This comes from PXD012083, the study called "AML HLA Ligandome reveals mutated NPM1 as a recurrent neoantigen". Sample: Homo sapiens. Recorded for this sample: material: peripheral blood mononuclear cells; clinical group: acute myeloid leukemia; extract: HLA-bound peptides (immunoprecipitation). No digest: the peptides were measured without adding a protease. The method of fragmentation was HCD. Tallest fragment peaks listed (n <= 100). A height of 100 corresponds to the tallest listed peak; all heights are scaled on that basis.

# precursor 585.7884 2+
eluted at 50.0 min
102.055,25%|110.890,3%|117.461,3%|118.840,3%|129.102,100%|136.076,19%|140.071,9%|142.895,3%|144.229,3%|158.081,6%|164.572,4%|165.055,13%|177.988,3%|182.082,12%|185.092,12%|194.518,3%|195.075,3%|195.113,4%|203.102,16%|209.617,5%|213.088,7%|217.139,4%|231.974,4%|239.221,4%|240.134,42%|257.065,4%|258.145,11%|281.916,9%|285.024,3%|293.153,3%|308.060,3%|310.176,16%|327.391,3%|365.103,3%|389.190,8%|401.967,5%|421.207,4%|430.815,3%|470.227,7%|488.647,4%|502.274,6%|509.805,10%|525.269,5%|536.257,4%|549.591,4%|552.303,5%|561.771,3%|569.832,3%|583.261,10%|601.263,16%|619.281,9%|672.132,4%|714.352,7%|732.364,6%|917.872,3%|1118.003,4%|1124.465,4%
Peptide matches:
* KEMTEIEKY [99%]
Mods: none
Molecular formula: C51H83N11O18S
Theoretical neutral mass: 1169.5638 Da
Precursor error: -1.3 ppm
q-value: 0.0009
From protein: ATP-binding cassette sub-family B member 10, mitochondrial (ABCB10, Q9NRK6)
Species: Homo sapiens
Neutral mass: 1169.562 Da
Annotated peaks:
| m/z | ion |
|---|---|
| 102.06 | imm(E) |
| 136.08 | imm(Y) |
| 182.08 | y1 |
| 240.13 | b2-H2O |
| 258.15 | b2 |
| 293.15 | y2-NH3 |
| 310.18 | y2 |
| 389.19 | b3 |
| 421.21 | y3-H2O |
| 552.30 | y4 |
| 601.26 | b5-H2O |
| 619.28 | b5 |
| 714.35 | b6-H2O |
| 732.36 | b6 |